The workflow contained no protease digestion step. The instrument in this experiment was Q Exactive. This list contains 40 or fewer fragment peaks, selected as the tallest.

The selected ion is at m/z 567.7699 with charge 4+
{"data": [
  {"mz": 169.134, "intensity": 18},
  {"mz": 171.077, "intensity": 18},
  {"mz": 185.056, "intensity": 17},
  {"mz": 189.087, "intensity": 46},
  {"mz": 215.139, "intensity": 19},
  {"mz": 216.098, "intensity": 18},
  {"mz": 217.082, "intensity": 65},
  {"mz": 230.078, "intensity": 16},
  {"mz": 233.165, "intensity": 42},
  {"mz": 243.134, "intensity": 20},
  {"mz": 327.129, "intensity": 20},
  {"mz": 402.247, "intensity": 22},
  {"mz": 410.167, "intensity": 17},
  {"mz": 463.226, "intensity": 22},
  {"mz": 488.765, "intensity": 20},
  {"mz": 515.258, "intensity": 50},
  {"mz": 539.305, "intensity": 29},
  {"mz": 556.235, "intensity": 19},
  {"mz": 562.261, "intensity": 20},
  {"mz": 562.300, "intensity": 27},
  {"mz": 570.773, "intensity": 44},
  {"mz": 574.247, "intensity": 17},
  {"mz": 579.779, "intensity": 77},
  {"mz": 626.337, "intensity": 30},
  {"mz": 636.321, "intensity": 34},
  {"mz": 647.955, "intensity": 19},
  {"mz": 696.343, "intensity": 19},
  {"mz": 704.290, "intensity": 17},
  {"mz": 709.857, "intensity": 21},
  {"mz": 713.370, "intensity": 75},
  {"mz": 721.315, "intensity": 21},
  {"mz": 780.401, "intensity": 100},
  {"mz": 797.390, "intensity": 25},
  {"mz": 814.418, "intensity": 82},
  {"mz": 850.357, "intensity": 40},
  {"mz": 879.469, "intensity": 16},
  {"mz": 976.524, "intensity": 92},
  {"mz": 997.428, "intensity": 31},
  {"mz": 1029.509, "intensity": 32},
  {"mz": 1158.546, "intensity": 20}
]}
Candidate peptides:
1. DNSKEFEFIESQTSSHRIN	99%
PTMs: none; Calculated mass: 2267.0455 Da; Share of listed intensity explained: 70%; Protein: C-type lectin domain family 7 member A (Clec7a, Q6QLQ4); Residues: 158-176; Species: Mus musculus; Neutral mass: 2267.050 Da; Stretches of unproven order: D1-N2, S3-E5, S11-Q12, R17-N19
Peak annotations: 402.247 -> y3; 539.305 -> y4; 626.337 -> y5; 713.370 -> y6; 814.418 -> y7; 1029.509 -> y9; 515.258 -> y9^2; 1158.546 -> y10; 579.779 -> y10^2; 636.321 -> y11^2; 709.857 -> y12^2; 230.078 -> b2; 574.247 -> b5; 721.315 -> b6; 850.357 -> b7; 997.428 -> b8; 696.343 -> y6-NH3; 797.390 -> y7-NH3; 463.226 -> y8-NH3^2; 570.773 -> y10-H2O^2; 556.235 -> b5-H2O; 704.290 -> b6-NH3; 171.077 -> internal TS-H2O; 189.087 -> internal TS; 215.139 -> internal IE-CO; 216.098 -> internal SQ; 217.082 -> internal ES; 243.134 -> internal IE